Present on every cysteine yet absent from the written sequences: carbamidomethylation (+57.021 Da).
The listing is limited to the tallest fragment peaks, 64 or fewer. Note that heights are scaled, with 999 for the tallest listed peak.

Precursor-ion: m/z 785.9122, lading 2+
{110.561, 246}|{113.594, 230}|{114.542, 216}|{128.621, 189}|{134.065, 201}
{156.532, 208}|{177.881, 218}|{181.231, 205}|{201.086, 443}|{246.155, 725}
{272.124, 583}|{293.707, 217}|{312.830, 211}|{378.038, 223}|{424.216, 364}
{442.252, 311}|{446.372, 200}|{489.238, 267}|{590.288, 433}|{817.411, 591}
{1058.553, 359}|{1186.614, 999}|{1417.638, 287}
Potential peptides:
  EAAIGALQNITAGDAR, probability 99%
Precursor mass error: -0.8 ppm
Cleavages seen: 8 of 15
Source protein: Plakophilin 3b (LOC115579851, A0A671UC39)
Protein's organism: Sparus aurata
Precursor neutral mass: 1569.810 Da
Residues whose order the peaks leave open: E1-A2, G5-A6, L7-Q8, N9-I10, A12-D14, A15-R16
Explained peaks:
{110.561, 246} "none"|{113.594, 230} "none"|{114.542, 216} "none"|{128.621, 189} "none"|{134.065, 201} "none"
{156.532, 208} "none"|{177.881, 218} "none"|{181.231, 205} "none"|{201.086, 443} "b2"|{246.155, 725} "y2"
{272.124, 583} "b3"|{293.707, 217} "none"|{312.830, 211} "none"|{378.038, 223} "none"|{424.216, 364} "b5-H2O"
{442.252, 311} "none"|{446.372, 200} "none"|{489.238, 267} "y5"|{590.288, 433} "y6"|{817.411, 591} "y8"
{1058.553, 359} "y10"|{1186.614, 999} "y12"|{1417.638, 287} "none"

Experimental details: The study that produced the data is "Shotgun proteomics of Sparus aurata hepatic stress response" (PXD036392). The sample is from Sparus aurata. Recorded for this sample: material: liver; trial: net handling; time: 45 days. The enzyme used for digestion was trypsin. Which instrument? Q Exactive.